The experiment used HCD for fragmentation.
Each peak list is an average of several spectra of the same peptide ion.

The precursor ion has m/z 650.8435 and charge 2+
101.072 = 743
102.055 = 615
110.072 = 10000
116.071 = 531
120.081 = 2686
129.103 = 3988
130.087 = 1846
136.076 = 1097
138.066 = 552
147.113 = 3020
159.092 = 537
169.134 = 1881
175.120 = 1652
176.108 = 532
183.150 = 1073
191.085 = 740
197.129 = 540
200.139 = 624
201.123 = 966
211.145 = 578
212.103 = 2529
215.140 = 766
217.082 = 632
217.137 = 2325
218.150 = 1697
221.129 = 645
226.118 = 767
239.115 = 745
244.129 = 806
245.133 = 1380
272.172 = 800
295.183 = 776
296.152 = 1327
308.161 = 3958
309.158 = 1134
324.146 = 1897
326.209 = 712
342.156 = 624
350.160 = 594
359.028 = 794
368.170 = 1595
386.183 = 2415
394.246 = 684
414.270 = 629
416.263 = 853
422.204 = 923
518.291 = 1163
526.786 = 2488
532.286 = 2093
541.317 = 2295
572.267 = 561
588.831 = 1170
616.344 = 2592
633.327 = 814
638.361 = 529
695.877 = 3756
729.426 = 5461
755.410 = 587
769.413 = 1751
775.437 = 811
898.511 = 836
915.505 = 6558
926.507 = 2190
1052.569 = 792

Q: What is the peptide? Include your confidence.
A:
  FTHWLAEIQR (99%)

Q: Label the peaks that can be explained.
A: immonium Q (101.072), immonium E (102.055), immonium H (110.072), immonium F (120.081), immonium W (159.092), y1 (175.120), a2 (221.129), b3-18 (368.170), b3 (386.183), y3 (416.263), y8^2+ (526.786), b4 (572.267), y5 (616.344), y6 (729.426), y7 (915.505), y8 (1052.569)

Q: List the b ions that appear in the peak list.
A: b3 and b4.